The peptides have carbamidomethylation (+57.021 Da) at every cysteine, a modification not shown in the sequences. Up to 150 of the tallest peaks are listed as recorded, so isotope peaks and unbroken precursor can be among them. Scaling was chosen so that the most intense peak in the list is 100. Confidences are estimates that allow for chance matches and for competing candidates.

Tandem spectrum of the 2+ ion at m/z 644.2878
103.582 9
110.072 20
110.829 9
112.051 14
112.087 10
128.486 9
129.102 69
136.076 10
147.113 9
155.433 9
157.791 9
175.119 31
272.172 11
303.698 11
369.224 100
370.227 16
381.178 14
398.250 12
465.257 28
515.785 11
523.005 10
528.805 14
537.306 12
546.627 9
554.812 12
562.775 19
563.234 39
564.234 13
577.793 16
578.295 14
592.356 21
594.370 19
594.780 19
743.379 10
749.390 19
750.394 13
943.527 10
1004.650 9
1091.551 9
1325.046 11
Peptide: none found

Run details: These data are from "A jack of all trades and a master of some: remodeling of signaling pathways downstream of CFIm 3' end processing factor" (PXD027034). The biological source of the sample is Homo sapiens. Sample details: material: cultured cells (cell line). Data acquired on Q Exactive HF.